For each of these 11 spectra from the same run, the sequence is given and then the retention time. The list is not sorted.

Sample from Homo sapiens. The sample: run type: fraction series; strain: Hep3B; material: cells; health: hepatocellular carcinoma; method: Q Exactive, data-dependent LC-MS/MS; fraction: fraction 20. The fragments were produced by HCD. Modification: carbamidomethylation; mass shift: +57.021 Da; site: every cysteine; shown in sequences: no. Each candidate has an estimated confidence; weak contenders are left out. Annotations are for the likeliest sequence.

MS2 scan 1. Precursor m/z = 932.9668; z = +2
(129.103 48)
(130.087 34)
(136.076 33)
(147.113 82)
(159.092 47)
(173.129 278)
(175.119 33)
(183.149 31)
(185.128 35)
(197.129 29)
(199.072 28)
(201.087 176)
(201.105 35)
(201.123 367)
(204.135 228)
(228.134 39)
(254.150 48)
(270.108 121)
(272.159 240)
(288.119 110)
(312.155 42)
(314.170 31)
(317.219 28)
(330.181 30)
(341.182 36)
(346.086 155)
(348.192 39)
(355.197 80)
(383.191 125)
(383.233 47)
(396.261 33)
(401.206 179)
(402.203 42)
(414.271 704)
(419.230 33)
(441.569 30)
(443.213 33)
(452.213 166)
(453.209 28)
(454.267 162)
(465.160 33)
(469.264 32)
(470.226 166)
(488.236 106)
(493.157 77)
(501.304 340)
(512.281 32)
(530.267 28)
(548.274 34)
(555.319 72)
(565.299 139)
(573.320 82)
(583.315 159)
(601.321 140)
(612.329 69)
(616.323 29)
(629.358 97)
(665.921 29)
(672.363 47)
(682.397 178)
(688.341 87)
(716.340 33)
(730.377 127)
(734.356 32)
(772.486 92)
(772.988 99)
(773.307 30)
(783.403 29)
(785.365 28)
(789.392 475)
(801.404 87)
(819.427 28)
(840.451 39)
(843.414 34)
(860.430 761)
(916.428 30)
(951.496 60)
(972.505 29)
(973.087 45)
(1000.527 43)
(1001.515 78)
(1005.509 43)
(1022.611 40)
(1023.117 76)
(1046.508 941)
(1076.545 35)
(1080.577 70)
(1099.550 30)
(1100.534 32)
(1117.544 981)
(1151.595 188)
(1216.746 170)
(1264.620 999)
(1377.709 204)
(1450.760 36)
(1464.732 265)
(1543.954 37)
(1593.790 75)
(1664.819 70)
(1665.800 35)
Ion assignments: 129.103 y1-H2O | 130.087 y1-NH3 | 147.113 y1 | 159.092 immonium W | 173.129 a2 | 185.128 int LA | 201.087 int AE | 201.123 b2 | 204.135 y2 | 254.150 b3-H2O | 270.108 int AES-H2O | 272.159 b3 | 288.119 int AES | 314.170 int LAE | 317.219 y3 | 330.181 int SLF-H2O | 348.192 int SLF | 355.197 int SPLG | 383.191 b4-H2O | 396.261 y4-H2O | 401.206 b4 | 414.271 y4 | 419.230 int SLFA | 470.226 b5-H2O | 488.236 b5 | 501.304 y5 | 583.315 b6-H2O | 601.321 b6 | 612.329 y6-NH3 | 629.358 y6 | 730.377 b7-H2O | 789.392 y7 | 801.404 b8-H2O | 819.427 b8 | 843.414 y8-NH3 | 860.430 y8 | 1005.509 b9 | 1046.508 y9 | 1076.545 b10 | 1099.550 y10-H2O | 1100.534 y10-NH3 | 1117.544 y10 | 1264.620 y11 | 1377.709 y12 | 1464.732 y13 | 1593.790 y14 | 1664.819 y15
Assignment: SLAESLFAWACQSPLGK
Match confidence: 99%
Lower-ranked matches: -
RT (min): 54.0

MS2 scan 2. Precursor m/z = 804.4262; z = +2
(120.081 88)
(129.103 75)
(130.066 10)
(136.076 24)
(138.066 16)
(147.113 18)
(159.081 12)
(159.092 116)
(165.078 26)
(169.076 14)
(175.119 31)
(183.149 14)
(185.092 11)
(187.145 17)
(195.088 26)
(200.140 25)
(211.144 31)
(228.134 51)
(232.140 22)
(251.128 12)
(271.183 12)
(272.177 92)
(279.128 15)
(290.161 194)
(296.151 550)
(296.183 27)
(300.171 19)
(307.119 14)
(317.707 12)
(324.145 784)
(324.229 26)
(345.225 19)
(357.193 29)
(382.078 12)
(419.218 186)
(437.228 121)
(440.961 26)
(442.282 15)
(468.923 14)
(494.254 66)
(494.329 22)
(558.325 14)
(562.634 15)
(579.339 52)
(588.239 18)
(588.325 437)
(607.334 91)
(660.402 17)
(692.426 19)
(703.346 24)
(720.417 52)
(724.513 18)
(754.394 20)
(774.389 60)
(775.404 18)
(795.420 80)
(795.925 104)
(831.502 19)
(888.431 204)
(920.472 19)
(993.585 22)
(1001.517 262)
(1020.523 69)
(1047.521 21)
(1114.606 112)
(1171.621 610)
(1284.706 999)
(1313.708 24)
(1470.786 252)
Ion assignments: 159.092 immonium W | 175.119 y1 | 200.140 int LN-CO | 228.134 int LN | 232.140 y2 | 272.177 int WL-CO | 296.151 a2 | 300.171 int WL | 324.145 b2 | 345.225 y3 | 357.193 int WLG | 419.218 b3-H2O | 437.228 b3 | 494.254 b4 | 579.339 a5 | 588.325 y5 | 607.334 b5 | 692.426 a6 | 703.346 y6 | 720.417 b6 | 774.389 y7 | 795.420 p-H2O(2+) | 795.925 p-H2O(2+) M+1 | 888.431 y8 | 1001.517 y9 | 1020.523 b9 | 1114.606 y10 | 1171.621 y11 | 1284.706 y12 | 1470.786 y13
Assignment: HWLGLLNADGWIGR
Match confidence: 99%
Lower-ranked matches: -
RT (min): 44.7

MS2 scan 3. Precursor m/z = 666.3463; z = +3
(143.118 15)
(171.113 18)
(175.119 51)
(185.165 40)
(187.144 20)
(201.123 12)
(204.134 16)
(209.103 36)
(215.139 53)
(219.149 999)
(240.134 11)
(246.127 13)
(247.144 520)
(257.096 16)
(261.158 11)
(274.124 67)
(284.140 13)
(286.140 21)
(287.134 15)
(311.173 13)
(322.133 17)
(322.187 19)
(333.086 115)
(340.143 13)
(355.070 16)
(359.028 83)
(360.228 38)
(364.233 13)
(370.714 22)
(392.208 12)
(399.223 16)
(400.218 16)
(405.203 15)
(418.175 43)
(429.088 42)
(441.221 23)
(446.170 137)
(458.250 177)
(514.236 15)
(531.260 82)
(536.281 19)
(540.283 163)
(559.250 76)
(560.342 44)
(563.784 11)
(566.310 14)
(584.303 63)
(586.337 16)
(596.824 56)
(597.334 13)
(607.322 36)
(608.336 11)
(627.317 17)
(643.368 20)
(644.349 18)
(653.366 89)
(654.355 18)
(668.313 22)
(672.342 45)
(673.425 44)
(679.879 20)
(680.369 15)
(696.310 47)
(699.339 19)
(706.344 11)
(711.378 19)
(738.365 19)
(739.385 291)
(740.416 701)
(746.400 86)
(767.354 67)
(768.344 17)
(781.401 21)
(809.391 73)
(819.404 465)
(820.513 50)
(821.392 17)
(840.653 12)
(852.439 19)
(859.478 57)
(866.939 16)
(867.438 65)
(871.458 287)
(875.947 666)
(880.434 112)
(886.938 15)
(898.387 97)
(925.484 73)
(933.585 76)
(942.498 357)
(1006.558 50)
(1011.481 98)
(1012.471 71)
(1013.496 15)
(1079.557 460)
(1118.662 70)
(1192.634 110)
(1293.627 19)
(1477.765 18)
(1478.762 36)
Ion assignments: 175.119 y1 | 209.103 int HA | 219.149 a2 | 246.127 int LC-CO | 247.144 b2 | 274.124 int LC | 284.140 int PW | 286.140 int GDL | 322.187 y5(2+) | 333.086 int CGD | 340.143 int HAM | 360.228 b3 | 364.233 int LIH | 370.714 y6(2+) | 399.223 int GDLI | 441.221 y3-NH3 | 446.170 int LCGD | 458.250 y3 | 540.283 y9(2+) | 563.784 b10(2+) | 566.310 int PGKPW | 584.303 y15(3+) | 586.337 y4 | 596.824 y10(2+) | 643.368 y5 | 653.366 y11(2+) | 706.344 b13(2+) | 739.385 y13(2+) | 740.416 y6 | 819.404 y14(2+) | 866.939 y15-H2O(2+) | 867.438 y15-NH3(2+) | 871.458 y7 | 875.947 y15(2+) | 925.484 y16(2+) | 942.498 y8 | 1079.557 y9 | 1192.634 y10 | 1477.765 y13
Assignment: FVLCGDLIHAMPGKPWR
Match confidence: 99%
Lower-ranked matches: -
RT (min): 38.5

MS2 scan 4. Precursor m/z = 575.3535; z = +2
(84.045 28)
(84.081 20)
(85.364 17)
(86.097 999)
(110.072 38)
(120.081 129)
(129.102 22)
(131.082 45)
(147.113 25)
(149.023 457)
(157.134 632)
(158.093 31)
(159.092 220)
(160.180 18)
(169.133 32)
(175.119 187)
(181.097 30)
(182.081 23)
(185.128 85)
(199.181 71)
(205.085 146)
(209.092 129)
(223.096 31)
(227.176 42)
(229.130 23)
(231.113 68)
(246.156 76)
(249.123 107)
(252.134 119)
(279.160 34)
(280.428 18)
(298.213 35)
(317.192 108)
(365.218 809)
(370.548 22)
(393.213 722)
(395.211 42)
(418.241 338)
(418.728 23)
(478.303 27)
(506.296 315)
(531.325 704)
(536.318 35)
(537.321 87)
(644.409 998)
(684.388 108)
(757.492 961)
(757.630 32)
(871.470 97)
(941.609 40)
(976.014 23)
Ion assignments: 84.045 a1 | 86.097 immonium L/I | 157.134 int AI-CO | 158.093 y1-NH3 | 175.119 y1 | 181.097 a2 | 185.128 int AI | 199.181 int IL-CO | 209.092 b2 | 227.176 int IL | 229.130 y2-NH3 | 246.156 y2 | 252.134 a3 | 298.213 int AIL | 317.192 y3 | 365.218 a4 | 393.213 b4 | 418.241 y4 | 478.303 a5 | 506.296 b5 | 531.325 y5 | 644.409 y6 | 757.492 y7 | 941.609 y9
Assignment: (-17.03)-QPAILLLTAAR
Match confidence: 99%
Lower-ranked matches: -
RT (min): 52.9

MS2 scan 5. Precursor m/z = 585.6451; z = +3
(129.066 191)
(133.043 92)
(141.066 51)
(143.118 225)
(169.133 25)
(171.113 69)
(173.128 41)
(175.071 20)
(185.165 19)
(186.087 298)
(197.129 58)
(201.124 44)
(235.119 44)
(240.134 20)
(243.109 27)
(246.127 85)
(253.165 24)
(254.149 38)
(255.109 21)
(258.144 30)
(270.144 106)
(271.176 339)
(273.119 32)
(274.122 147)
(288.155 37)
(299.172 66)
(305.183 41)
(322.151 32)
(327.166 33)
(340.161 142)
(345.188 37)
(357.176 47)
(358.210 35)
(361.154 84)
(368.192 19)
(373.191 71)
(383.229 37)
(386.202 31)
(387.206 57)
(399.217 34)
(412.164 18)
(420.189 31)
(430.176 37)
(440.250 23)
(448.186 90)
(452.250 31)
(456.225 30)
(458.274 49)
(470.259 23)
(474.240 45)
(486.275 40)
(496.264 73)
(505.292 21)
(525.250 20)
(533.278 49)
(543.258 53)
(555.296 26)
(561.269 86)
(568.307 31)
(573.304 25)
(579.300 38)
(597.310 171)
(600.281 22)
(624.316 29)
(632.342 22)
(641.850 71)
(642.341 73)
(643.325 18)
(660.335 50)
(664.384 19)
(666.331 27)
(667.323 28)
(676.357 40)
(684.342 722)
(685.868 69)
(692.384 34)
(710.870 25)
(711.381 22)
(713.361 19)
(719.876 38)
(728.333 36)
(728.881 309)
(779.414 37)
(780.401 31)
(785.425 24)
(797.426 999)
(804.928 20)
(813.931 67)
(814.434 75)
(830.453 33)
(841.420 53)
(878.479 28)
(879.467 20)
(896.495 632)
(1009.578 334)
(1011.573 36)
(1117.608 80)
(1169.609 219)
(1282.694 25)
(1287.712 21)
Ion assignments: 129.066 b2 | 133.043 immonium C(cam) | 143.118 int GL-CO | 171.113 int GL | 173.128 int LS-CO | 175.071 int SS | 186.087 b3 | 201.124 int LS | 235.119 int PH | 240.134 int GLS-H2O | 243.109 y2 | 246.127 int LC-CO | 258.144 int GLS | 270.144 int LSS-H2O | 271.176 a4 | 274.122 int LC | 288.155 int LSS | 299.172 b4 | 322.151 y3-H2O | 340.161 y3 | 345.188 int STR | 358.210 a5 | 361.154 int SLC | 368.192 b5-H2O | 373.191 int CLV | 386.202 b5 | 387.206 int LCL | 399.217 y7(2+) | 448.186 int SSLC | 458.274 int LSTR | 474.240 int SLCL | 486.275 int LCLV | 496.264 y4 | 505.292 y9(2+) | 568.307 b7-H2O | 579.300 y5-H2O | 597.310 y5 | 641.850 y11(2+) | 666.331 y6-H2O | 676.357 y12-H2O(2+) | 684.342 y6 | 719.876 y13-H2O(2+) | 728.333 b8-H2O | 728.881 y13(2+) | 779.414 y7-H2O | 780.401 y7-NH3 | 785.425 y14(2+) | 797.426 y7 | 804.928 y15-H2O(2+) | 813.931 y15(2+) | 814.434 y15(2+) M+1 | 841.420 b9-H2O | 878.479 y8-H2O | 879.467 y8-NH3 | 896.495 y8 | 1009.578 y9 | 1169.609 y10 | 1282.694 y11
Assignment: GAGLSSLCLVLSTRPHS
Match confidence: 99%
Lower-ranked matches: -
RT (min): 37.8

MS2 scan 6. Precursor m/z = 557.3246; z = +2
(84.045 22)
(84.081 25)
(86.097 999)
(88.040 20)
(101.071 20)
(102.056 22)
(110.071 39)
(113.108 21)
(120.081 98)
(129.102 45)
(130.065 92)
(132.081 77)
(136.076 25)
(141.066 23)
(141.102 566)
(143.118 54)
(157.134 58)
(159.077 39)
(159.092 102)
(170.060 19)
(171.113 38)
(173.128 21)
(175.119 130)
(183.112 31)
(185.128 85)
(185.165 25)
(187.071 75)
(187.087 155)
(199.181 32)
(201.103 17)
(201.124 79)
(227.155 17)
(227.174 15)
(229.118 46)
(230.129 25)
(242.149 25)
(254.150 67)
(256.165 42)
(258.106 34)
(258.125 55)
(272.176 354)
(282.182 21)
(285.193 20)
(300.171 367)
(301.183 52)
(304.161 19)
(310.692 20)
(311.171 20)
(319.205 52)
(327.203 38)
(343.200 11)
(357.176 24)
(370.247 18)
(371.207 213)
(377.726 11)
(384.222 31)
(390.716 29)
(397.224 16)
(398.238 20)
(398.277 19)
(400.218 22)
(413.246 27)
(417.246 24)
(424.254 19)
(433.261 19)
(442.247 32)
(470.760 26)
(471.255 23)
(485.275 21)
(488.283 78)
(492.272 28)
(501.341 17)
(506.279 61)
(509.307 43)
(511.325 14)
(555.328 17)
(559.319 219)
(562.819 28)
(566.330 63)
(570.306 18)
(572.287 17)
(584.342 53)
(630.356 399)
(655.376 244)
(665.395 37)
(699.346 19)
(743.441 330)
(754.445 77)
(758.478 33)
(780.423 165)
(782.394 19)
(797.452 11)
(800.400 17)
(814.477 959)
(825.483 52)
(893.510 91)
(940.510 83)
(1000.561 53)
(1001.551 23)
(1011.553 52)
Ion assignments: 84.045 immonium E-H2O | 86.097 immonium L/I | 102.056 immonium E | 157.134 int AL-CO | 159.092 immonium W | 175.119 y1 | 185.128 int AL | 230.129 int WA-CO | 256.165 int ALA | 258.125 int WA | 272.176 a2 | 300.171 b2 | 304.161 y2 | 327.203 int ALAA | 371.207 b3 | 400.218 y3-NH3 | 417.246 y3 | 442.247 int WALA | 471.255 y4-NH3 | 488.283 y4 | 492.272 y9-NH3(2+) | 555.328 b5 | 559.319 y5 | 630.356 y6 | 743.441 y7 | 797.452 y8-NH3 | 814.477 y8 | 1000.561 y9
Assignment: LWALAAALER
Match confidence: 99%
Lower-ranked matches: -
RT (min): 43.9

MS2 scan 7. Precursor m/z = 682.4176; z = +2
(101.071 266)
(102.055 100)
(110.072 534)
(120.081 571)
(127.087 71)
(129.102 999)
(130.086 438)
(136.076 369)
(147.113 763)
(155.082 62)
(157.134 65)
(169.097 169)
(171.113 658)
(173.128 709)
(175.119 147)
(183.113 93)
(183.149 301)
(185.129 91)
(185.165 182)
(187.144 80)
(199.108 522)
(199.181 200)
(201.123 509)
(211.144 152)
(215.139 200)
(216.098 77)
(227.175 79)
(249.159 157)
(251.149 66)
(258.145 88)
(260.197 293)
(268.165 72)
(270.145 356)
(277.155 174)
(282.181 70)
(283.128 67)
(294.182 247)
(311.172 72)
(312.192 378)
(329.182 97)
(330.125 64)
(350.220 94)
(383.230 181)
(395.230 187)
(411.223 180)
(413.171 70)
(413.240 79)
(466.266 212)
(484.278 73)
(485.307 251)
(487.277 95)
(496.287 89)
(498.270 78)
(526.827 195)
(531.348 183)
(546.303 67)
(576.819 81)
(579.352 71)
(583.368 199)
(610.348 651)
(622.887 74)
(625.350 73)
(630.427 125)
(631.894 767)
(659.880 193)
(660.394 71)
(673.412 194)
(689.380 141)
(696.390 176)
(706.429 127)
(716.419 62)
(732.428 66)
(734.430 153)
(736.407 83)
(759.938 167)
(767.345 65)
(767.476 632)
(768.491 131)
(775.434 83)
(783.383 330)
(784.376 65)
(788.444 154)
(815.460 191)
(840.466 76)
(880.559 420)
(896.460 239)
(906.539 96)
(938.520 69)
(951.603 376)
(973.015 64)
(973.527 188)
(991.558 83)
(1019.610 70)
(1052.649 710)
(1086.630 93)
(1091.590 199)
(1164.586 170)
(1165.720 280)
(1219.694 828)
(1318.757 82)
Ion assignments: 110.072 immonium H | 129.102 y1-H2O | 130.086 y1-NH3 | 147.113 y1 | 157.134 int AL-CO | 171.113 a2 | 173.128 int SL-CO | 183.113 int SL-H2O | 183.149 int PL-CO | 185.129 int AL | 187.144 int LT-CO | 199.108 b2 | 199.181 int LI-CO | 201.123 int SL | 211.144 int PL | 215.139 int LT | 227.175 int LI | 251.149 int LH | 258.145 int VAS | 260.197 y2 | 294.182 b3-H2O | 312.192 b3 | 350.220 int LHV | 383.230 int PLTA | 395.230 b4-H2O | 413.240 b4 | 466.266 b5-H2O | 484.278 b5 | 487.277 b10-H2O(2+) | 496.287 b10(2+) | 526.827 y10(2+) | 531.348 y5 | 579.352 b6-H2O | 583.368 y11(2+) | 622.887 y12-H2O(2+) | 630.427 y6 | 631.894 y12(2+) | 673.412 p-H2O(2+) | 706.429 a7 | 716.419 b7-H2O | 734.430 b7 | 767.476 y7 | 880.559 y8 | 951.603 y9 | 991.558 b10 | 1052.649 y10 | 1086.630 b11-H2O | 1165.720 y11
Assignment: TPLTALHVASLIK
Match confidence: 99%
Lower-ranked matches: -
RT (min): 36.2

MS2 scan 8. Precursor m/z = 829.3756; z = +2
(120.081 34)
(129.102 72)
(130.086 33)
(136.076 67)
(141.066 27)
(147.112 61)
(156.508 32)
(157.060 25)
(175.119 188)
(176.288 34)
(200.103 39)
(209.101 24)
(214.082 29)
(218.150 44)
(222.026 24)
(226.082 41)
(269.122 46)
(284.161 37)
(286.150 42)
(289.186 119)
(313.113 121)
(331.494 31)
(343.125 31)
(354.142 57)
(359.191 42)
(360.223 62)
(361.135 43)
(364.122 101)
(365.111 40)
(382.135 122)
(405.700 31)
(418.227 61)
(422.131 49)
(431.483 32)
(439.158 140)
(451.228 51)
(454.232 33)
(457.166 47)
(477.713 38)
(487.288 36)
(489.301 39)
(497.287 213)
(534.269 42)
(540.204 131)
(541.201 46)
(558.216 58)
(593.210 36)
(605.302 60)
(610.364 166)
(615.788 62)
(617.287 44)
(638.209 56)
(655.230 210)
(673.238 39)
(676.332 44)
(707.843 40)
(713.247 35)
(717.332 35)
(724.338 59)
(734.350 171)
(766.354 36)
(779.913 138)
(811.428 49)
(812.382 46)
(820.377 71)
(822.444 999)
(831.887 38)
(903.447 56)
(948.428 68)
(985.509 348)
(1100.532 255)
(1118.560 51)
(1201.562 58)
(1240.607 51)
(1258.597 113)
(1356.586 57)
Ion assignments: 129.102 y1-H2O | 130.086 y1-NH3 | 136.076 immonium Y | 147.112 y1 | 209.101 int HA | 218.150 y2 | 226.082 b2 | 289.186 y3 | 313.113 b3 | 360.223 y4 | 361.135 int SGTD | 382.135 b4-H2O | 439.158 b5-H2O | 457.166 b5 | 497.287 y5 | 534.269 int PDIHA | 540.204 b6-H2O | 558.216 b6 | 605.302 int PDIHAA | 610.364 y6 | 655.230 b7-H2O | 673.238 b7 | 820.377 p-H2O(2+) | 822.444 y8 | 985.509 y9 | 1100.532 y10 | 1258.597 y12
Assignment: (-17.03)-QNSSGTDYPDIHAAAK
Match confidence: 99%
Lower-ranked matches: -
RT (min): 19.9

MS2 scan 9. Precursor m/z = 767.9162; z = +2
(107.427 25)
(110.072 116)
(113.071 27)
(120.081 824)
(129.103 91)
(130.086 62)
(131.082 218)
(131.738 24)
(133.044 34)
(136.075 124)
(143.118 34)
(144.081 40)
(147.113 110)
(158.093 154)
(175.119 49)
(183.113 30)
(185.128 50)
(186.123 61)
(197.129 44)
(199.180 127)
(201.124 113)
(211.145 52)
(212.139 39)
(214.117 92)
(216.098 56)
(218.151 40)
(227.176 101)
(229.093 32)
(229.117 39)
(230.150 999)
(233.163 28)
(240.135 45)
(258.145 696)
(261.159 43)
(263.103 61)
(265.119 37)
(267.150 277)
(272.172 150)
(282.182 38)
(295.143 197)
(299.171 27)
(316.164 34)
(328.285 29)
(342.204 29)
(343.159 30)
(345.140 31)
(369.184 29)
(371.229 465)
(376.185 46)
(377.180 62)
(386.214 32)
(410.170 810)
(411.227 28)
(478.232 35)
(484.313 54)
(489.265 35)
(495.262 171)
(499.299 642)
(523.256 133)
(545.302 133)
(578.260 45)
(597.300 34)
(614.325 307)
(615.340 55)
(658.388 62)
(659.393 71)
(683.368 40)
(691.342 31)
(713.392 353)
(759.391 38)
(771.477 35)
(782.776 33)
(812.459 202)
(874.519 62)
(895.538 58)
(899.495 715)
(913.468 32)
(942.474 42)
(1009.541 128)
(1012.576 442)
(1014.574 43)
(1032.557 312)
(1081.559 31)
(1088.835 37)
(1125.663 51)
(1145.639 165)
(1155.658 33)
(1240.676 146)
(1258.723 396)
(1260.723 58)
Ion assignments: 120.081 immonium F | 158.093 y1-NH3 | 175.119 y1 | 183.113 int LS-H2O | 199.180 int IL-CO | 201.124 int LS | 227.176 int IL | 229.117 int DI | 263.103 int FD | 267.150 a2 | 272.172 y2 | 295.143 b2 | 342.204 int DIL | 343.159 int DLN | 369.184 y3-NH3 | 376.185 int FDI | 386.214 y3 | 410.170 b3 | 495.262 a4 | 499.299 y4 | 523.256 b4 | 597.300 y5-NH3 | 614.325 y5 | 713.392 y6 | 812.459 y7 | 899.495 y8 | 1012.576 y9 | 1125.663 y10 | 1240.676 y11
Assignment: FFDILSVVDLNPR
Match confidence: 99%
Lower-ranked matches: -
RT (min): 53.5

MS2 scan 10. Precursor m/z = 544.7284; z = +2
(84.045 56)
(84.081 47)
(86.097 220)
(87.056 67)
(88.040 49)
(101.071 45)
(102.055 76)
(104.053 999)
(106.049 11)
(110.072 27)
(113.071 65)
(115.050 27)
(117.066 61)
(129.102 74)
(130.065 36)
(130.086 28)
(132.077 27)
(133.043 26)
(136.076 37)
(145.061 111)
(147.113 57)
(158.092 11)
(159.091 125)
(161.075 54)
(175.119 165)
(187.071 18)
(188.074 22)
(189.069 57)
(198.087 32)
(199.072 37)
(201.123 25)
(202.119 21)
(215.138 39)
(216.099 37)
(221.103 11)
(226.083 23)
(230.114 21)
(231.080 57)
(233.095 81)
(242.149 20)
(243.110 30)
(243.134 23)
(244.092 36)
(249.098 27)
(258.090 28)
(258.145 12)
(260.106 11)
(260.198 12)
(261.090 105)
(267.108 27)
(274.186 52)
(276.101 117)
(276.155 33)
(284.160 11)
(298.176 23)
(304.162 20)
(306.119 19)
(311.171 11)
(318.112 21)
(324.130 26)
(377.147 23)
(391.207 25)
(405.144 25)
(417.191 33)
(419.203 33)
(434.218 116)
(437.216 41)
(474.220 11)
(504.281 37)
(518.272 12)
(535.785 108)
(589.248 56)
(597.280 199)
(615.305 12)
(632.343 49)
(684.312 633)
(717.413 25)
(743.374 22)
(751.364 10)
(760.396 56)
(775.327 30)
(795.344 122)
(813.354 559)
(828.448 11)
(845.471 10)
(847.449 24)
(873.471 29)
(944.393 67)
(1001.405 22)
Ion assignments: 84.045 immonium E-H2O | 102.055 immonium E | 104.053 immonium M | 117.066 a2 | 133.043 immonium C(cam) | 136.076 immonium Y | 145.061 b2 | 158.092 y1-NH3 | 161.075 int GM-CO | 175.119 y1 | 189.069 int GM | 233.095 int ME-CO | 258.090 b3-H2O | 260.106 int CV | 261.090 int ME | 274.186 y2 | 276.101 b3 | 318.112 int GME | 377.147 a4 | 405.144 b4 | 417.191 y3-NH3 | 434.218 y3 | 597.280 y4 | 684.312 y5 | 795.344 y6-H2O | 813.354 y6 | 944.393 y7
Assignment: SGMESYCVR
Match confidence: 99%
Lower-ranked matches: -
RT (min): 17.0

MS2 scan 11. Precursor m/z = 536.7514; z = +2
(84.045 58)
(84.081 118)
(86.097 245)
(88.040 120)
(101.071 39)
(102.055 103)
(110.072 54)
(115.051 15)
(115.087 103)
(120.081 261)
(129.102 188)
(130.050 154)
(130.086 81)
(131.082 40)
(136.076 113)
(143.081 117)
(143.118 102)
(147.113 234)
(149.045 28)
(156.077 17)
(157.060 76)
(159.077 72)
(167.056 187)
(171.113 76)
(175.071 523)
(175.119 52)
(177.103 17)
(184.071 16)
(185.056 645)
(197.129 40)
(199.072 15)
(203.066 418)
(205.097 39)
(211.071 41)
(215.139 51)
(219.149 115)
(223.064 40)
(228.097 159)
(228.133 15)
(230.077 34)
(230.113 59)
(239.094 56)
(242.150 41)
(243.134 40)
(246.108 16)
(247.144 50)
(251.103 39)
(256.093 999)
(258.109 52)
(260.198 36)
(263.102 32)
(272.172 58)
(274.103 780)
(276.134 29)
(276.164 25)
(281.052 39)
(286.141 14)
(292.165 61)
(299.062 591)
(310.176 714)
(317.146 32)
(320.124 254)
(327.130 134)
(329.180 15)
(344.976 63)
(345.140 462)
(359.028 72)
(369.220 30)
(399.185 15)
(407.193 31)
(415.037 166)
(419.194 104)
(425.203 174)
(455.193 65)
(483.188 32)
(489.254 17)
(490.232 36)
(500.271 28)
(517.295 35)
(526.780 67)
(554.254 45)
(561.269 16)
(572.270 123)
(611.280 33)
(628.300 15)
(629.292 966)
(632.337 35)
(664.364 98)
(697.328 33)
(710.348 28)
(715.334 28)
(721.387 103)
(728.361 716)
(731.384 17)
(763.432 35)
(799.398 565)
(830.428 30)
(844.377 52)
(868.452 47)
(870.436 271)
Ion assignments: 84.081 immonium K-NH3 | 88.040 a1 | 115.087 int AA-CO | 120.081 immonium F | 129.102 y1-H2O | 130.086 y1-NH3 | 131.082 int SA-CO | 136.076 immonium Y | 143.081 int AA | 143.118 int AV-CO | 147.113 y1 | 159.077 int SA | 171.113 int AV | 175.071 a2 | 177.103 int GF-CO | 185.056 b2-H2O | 203.066 b2 | 205.097 int GF | 228.133 int AVG | 230.113 int SAA | 242.150 int AAV | 246.108 a3 | 256.093 b3-H2O | 263.102 int FD | 274.103 b3 | 292.165 y2-H2O | 310.176 y2 | 317.146 a4 | 320.124 int GFD | 327.130 b4-H2O | 329.180 int SAAV | 345.140 b4 | 407.193 y3-H2O | 419.194 int VGFD | 425.203 y3 | 483.188 int GFDY | 572.270 y4 | 611.280 y5-H2O | 629.292 y5 | 710.348 y6-H2O | 728.361 y6 | 799.398 y7 | 870.436 y8
Assignment: DSAAVGFDYK
Match confidence: 99%
Lower-ranked matches: -
RT (min): 23.2